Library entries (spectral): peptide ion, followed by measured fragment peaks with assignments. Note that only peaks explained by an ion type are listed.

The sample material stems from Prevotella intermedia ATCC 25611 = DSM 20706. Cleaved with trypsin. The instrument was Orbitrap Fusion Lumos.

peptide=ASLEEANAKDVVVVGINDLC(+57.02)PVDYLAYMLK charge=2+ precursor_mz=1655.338
129.102 | 18 y1-H2O
147.112 | 12 y1
254.150 | 13 b3-H2O
260.197 | 28 y2
312.156 | 26 int. PVD
314.171 | 11 int. DVV
343.198 | 12 int. KDV
366.148 | 18 int. AYM
383.191 | 12 b4-H2O
391.238 | 32 y3
401.204 | 11 b4
413.242 | 12 int. DVVV
472.186 | 17 int. C(+57.02)PVD
475.219 | 17 int. PVDY
503.189 | 12 int. NDLC(+57.02)
512.235 | 22 b5-H2O
530.245 | 26 b5
554.301 | 51 y4
583.271 | 17 b6-H2O
588.304 | 13 int. PVDYL
601.281 | 22 b6
625.338 | 60 y5
659.343 | 37 int. PVDYLA
697.313 | 12 b7-H2O
698.300 | 20 b7-NH3
715.327 | 31 b7
738.422 | 27 y6
768.356 | 17 b8-H2O
769.340 | 23 b8-NH3
786.363 | 65 b8
901.488 | 82 y7
914.463 | 18 b9
1011.474 | 20 b10-H2O
1016.513 | 41 y8
1029.485 | 100 b10
1100.562 | 21 a11
1128.555 | 99 b11
1210.599 | 15 b12-NH3
1212.633 | 95 y10
1227.624 | 78 b12
1326.689 | 53 b13
1372.667 | 23 y11
1425.757 | 58 b14
1482.776 | 13 b15
1646.831 | 14 precursor-NH3 2+
1714.829 | 28 y14
1884.924 | 71 y16
1983.989 | 32 y17
Match probability: 99%

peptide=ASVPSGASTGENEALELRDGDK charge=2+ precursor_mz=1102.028
129.102 | 39 y1-H2O
157.097 | 13 int. PS-CO
159.076 | 13 b2
185.092 | 19 int. PS
240.134 | 33 b3-H2O
242.113 | 17 int. PSG
244.093 | 11 int. EN
313.150 | 35 int. PSGA
319.162 | 14 y3
400.181 | 15 int. PSGAS
590.293 | 28 y5
703.375 | 38 y6
723.348 | 11 y13 2+
817.392 | 15 y15 2+
832.414 | 21 y7
881.425 | 16 y17 2+
916.428 | 16 y18-NH3 2+
924.925 | 12 y18 2+
945.498 | 21 y8
964.459 | 20 y19-H2O 2+
964.951 | 31 y19-NH3 2+
973.459 | 100 y19 2+
1016.536 | 22 y9
1145.578 | 17 y10
1259.622 | 38 y11
1445.687 | 36 y13
1446.699 | 41 y13 iso1
1546.734 | 22 y14
1633.767 | 39 y15
1761.838 | 15 y17
1848.869 | 20 y18
1945.892 | 31 y19
Match probability: 99%